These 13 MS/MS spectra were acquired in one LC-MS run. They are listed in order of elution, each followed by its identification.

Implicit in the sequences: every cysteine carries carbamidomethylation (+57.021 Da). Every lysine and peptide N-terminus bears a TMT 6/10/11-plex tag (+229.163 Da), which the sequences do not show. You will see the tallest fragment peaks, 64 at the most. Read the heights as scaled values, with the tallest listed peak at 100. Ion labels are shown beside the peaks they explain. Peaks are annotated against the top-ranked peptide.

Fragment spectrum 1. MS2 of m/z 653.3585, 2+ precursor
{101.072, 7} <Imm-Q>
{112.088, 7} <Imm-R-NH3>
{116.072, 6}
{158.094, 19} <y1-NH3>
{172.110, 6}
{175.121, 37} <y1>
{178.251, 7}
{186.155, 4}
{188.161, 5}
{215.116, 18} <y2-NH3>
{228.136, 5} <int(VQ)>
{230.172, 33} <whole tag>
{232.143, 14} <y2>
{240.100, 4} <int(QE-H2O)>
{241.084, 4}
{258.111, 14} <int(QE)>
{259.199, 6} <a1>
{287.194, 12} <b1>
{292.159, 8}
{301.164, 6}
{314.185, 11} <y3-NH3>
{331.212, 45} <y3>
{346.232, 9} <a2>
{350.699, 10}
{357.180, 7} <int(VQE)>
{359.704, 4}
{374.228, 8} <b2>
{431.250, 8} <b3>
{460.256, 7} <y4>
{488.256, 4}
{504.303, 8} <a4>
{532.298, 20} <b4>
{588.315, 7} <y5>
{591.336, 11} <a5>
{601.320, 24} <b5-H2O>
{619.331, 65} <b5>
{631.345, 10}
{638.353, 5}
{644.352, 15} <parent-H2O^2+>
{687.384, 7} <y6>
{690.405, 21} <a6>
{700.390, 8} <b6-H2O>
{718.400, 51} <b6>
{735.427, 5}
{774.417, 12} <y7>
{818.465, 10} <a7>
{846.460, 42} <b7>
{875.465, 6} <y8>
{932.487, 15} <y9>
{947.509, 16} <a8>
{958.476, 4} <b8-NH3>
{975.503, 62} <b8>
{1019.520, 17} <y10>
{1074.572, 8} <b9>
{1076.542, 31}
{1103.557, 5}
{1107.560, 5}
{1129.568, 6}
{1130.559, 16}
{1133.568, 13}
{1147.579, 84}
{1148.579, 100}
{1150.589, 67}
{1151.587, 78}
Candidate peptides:
  GSGTSVQEVGR (secure, 99%)

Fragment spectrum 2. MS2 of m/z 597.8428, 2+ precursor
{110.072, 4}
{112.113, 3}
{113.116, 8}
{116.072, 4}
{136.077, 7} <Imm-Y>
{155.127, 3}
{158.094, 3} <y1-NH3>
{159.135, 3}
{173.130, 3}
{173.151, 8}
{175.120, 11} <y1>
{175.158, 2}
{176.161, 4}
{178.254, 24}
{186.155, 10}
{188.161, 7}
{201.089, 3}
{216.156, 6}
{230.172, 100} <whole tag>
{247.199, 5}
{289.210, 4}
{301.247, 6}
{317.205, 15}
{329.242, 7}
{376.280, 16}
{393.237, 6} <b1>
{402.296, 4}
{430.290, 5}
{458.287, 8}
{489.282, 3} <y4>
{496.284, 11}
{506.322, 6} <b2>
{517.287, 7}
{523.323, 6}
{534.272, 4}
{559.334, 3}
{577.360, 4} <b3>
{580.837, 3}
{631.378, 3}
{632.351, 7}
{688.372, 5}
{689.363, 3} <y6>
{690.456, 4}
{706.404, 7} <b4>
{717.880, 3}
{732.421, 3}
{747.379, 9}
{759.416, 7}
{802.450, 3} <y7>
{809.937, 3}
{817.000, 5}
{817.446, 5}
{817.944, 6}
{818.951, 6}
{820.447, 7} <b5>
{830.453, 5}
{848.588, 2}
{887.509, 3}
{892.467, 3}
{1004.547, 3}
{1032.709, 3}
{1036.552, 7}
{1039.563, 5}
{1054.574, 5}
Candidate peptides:
  YIAENISR (probable, 90%)

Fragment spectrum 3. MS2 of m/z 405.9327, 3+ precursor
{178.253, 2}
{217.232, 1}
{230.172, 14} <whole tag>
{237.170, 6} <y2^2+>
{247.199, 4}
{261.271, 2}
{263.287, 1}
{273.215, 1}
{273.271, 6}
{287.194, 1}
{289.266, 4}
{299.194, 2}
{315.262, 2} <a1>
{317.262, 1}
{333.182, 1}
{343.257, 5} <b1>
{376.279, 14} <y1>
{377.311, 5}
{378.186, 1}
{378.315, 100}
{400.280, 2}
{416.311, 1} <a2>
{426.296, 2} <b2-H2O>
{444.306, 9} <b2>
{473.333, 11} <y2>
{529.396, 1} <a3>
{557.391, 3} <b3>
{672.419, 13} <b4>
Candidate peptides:
  LTIDAPK (secure, 99%)

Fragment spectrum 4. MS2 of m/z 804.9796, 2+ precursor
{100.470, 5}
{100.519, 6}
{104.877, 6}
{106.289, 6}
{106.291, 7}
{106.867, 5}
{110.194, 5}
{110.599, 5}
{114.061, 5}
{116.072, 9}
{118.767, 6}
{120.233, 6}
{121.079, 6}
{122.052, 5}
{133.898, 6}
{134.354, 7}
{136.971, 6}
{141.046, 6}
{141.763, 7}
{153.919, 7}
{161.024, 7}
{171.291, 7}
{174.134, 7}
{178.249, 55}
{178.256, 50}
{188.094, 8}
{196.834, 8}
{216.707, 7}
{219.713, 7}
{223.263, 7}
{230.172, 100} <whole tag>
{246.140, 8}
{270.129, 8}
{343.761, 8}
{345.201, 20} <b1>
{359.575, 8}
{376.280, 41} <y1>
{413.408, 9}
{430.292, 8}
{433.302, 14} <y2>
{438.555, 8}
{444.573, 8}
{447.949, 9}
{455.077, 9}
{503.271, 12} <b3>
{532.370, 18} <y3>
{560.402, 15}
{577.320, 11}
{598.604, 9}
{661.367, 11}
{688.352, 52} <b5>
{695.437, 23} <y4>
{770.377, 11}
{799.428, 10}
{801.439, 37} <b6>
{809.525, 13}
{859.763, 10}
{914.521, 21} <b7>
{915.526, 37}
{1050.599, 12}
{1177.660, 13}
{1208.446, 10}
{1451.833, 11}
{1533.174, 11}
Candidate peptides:
  DASGQIIYVGK (secure, 99%)

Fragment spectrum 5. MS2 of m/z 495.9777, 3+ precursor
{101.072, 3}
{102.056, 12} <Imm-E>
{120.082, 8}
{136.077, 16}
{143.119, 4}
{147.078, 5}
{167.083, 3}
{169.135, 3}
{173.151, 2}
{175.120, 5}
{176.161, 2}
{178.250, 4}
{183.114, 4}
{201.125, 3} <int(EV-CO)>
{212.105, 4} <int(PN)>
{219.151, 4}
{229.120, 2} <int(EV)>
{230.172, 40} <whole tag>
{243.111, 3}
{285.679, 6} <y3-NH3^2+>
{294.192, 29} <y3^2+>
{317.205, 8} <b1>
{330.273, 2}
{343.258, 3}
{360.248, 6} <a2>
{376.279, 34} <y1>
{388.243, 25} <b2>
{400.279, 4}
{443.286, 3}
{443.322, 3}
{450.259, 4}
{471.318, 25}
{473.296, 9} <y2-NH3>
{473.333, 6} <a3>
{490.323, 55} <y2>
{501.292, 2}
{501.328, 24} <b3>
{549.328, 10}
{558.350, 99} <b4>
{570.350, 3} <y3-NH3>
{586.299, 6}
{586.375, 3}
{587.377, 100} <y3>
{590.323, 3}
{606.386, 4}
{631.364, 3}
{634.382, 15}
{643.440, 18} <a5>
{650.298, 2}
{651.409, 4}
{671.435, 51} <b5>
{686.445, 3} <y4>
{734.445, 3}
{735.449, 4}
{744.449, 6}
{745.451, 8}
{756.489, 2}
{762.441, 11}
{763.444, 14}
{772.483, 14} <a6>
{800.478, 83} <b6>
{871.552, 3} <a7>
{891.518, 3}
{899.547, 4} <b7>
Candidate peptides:
  SAIGIEVPNK (secure, 99%)

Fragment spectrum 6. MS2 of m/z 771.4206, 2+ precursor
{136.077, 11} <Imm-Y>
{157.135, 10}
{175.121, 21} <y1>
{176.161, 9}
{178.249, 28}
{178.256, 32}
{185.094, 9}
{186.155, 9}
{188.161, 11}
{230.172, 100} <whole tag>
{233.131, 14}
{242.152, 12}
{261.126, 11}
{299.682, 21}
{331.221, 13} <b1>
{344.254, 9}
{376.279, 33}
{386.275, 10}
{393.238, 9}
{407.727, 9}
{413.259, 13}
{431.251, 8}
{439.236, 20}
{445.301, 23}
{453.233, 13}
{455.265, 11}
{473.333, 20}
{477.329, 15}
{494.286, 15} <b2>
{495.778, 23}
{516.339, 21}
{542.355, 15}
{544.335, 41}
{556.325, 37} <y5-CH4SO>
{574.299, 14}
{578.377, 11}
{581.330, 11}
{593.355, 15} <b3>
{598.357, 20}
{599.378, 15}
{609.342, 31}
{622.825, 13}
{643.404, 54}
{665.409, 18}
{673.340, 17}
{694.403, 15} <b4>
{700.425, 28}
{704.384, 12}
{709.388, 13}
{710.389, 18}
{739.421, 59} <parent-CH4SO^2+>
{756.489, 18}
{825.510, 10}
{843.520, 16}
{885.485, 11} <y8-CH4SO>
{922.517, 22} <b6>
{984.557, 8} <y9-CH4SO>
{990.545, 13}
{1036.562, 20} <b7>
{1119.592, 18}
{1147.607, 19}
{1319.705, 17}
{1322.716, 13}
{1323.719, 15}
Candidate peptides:
  TYVTLDNLM[Oxidation]AR (probable, 90%)

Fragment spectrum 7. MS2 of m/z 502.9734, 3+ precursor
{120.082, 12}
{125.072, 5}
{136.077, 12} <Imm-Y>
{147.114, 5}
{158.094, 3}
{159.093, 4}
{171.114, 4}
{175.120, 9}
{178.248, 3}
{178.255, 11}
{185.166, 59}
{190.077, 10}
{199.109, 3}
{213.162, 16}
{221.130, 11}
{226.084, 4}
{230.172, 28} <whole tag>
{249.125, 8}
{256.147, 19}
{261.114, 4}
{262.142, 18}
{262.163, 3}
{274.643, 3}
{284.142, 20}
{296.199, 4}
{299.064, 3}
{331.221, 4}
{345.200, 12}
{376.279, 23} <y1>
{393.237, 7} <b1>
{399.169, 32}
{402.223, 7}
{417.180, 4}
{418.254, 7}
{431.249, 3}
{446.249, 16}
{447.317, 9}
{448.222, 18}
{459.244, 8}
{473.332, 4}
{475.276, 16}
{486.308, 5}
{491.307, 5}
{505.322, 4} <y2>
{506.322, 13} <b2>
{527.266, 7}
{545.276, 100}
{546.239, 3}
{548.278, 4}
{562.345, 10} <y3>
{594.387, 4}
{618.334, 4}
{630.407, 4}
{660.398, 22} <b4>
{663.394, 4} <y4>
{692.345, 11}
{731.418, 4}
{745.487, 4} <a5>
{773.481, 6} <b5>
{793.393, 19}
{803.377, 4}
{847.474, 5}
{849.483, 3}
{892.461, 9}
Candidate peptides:
  YLPGLATGEK (probable, 90%)

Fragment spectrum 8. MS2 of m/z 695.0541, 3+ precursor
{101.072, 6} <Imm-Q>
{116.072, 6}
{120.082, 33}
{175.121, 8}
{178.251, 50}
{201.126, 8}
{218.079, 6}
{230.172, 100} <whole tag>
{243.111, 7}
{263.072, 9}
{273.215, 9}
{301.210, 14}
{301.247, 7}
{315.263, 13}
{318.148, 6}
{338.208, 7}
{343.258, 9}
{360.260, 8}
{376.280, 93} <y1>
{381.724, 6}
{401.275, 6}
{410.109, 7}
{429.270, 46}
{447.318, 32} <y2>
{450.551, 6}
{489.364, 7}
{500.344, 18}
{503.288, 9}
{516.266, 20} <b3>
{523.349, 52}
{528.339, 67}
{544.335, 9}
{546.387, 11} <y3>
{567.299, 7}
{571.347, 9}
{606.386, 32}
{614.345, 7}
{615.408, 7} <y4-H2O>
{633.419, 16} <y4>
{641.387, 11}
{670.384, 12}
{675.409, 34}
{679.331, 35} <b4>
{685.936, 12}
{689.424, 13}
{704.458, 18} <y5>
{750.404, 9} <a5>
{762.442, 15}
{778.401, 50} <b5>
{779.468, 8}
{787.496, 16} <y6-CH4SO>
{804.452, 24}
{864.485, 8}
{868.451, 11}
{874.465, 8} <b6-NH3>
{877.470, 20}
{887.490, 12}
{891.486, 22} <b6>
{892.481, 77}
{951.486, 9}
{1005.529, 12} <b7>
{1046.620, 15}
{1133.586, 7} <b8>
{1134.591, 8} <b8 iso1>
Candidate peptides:
  NGDYVLNQVM[Oxidation]ASVAK (secure, 99%)

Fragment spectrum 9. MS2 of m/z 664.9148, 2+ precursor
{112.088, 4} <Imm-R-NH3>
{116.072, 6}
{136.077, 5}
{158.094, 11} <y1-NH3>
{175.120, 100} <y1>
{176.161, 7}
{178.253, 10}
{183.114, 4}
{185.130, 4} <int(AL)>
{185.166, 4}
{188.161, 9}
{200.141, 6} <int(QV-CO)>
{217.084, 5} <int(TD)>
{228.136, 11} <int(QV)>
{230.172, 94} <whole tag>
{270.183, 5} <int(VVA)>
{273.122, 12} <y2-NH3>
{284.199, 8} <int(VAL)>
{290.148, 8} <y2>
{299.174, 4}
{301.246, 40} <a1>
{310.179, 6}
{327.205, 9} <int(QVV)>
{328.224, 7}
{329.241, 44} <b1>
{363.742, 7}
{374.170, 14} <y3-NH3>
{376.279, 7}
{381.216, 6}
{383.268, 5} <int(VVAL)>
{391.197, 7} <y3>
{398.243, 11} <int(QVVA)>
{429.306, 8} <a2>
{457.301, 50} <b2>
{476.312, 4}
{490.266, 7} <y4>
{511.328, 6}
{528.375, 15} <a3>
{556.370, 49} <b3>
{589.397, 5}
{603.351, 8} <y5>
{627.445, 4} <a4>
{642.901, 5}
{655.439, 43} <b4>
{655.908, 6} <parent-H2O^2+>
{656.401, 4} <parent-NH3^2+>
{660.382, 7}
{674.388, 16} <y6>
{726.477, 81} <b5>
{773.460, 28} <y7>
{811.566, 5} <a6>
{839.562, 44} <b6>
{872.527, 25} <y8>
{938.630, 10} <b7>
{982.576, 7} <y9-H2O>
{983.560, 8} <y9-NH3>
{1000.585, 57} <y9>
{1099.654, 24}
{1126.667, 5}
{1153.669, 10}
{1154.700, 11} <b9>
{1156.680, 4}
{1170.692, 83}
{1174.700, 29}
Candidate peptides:
  VQVVALVTDR (secure, 99%)

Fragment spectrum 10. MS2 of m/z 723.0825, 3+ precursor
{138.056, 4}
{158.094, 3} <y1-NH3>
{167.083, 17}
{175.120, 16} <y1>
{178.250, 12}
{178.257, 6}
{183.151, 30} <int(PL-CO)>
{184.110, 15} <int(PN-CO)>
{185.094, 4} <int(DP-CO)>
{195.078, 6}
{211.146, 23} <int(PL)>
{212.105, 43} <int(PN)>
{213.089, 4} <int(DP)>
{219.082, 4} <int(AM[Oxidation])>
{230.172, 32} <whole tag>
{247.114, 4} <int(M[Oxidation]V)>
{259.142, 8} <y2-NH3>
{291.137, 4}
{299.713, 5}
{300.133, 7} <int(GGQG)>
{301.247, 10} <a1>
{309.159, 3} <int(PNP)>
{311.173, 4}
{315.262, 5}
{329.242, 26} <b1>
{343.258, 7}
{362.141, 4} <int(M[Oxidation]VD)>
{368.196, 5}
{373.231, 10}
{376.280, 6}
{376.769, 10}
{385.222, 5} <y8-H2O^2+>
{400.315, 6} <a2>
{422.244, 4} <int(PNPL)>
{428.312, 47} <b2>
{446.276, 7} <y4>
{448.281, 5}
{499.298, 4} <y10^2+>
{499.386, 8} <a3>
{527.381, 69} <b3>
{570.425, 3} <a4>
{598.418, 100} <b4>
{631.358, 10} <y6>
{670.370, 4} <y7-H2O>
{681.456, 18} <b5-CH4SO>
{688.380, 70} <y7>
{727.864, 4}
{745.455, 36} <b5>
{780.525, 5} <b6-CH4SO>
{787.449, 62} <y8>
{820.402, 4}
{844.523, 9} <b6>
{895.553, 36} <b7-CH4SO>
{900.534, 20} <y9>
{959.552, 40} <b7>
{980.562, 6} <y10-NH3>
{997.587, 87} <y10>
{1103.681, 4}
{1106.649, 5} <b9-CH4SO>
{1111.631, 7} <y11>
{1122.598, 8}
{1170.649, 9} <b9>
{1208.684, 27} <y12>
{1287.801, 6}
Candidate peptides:
  VVVAM[Oxidation]VDPNPLVGGQGITR (secure, 99%)

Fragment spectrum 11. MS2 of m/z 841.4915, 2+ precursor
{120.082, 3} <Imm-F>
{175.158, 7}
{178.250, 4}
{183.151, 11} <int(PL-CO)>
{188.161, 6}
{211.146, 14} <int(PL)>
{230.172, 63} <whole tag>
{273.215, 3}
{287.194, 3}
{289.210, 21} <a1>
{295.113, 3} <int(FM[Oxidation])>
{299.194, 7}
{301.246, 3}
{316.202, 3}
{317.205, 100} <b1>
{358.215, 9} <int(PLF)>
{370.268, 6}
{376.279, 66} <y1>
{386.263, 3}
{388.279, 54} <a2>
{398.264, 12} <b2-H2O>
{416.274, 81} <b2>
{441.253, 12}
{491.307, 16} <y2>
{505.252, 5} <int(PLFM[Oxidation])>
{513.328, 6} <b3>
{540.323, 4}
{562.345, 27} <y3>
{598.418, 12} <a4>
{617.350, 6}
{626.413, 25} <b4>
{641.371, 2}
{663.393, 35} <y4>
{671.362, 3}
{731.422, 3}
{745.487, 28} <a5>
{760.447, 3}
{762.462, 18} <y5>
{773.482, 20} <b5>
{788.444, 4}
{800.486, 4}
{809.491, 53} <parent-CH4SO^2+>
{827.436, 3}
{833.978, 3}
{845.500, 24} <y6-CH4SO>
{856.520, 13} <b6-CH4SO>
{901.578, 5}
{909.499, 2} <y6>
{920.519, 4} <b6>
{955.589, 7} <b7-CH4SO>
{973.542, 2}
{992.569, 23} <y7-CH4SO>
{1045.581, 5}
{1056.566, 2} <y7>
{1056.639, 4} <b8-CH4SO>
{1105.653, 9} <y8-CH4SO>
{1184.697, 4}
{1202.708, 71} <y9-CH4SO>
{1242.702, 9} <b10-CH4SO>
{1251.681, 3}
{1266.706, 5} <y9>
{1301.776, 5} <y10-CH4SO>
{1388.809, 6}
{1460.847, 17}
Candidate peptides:
  SVPLFM[Oxidation]VTADK (secure, 99%)

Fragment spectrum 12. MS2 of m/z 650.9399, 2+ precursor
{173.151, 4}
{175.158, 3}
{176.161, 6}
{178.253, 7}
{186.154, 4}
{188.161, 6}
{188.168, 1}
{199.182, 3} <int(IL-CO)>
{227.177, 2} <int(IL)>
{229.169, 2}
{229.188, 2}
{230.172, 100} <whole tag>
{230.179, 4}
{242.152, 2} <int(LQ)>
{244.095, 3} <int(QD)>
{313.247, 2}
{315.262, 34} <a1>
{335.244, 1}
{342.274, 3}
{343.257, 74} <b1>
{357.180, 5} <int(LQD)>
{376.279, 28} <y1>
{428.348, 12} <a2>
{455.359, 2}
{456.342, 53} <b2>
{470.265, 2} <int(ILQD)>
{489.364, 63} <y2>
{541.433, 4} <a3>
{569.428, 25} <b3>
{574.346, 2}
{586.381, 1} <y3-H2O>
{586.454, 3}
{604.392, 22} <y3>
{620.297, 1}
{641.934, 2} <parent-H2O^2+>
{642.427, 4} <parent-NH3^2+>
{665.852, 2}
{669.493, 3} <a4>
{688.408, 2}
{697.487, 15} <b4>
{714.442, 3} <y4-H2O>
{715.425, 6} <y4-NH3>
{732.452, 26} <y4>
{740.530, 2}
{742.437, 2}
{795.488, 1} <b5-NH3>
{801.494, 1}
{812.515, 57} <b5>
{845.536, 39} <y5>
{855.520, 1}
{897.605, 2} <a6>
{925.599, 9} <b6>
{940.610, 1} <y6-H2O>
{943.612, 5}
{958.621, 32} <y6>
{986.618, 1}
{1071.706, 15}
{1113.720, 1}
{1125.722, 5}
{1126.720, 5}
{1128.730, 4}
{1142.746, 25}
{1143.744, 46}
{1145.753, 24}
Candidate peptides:
  LILQDLK (secure, 99%)

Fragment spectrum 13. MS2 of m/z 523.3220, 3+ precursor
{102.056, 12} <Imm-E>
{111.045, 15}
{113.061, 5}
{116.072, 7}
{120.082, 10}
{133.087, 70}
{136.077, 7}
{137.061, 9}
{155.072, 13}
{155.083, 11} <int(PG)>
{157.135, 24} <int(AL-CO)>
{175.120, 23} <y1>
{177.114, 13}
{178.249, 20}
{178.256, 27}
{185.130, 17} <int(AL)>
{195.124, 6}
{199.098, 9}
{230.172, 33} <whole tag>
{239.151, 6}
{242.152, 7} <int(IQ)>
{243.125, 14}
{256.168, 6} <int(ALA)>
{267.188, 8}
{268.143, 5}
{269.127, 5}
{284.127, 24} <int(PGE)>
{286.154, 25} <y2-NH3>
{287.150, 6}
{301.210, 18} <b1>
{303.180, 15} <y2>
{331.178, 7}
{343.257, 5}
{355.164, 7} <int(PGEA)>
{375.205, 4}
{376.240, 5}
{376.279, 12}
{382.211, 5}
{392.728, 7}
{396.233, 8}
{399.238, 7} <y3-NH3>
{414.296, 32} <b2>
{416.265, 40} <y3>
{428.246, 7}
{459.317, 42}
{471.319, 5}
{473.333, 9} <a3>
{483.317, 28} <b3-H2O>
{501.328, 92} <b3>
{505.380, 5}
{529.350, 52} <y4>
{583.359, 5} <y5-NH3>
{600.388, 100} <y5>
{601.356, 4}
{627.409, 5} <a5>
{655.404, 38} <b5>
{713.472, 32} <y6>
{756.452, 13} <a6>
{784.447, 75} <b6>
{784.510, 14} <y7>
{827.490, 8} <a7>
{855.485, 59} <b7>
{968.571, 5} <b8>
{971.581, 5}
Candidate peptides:
  ALSPGEALAIIQR (secure, 99%)

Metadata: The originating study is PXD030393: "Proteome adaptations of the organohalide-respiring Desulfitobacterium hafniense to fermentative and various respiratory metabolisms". Sample organism: Desulfitobacterium hafniense DCB-2. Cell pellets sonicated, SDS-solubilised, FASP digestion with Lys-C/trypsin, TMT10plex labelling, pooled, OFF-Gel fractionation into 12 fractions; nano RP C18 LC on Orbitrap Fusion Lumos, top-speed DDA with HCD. Proteins were subjected to digestion with trypsin. The instrument was Orbitrap Fusion Lumos, and the fragmentation method was HCD.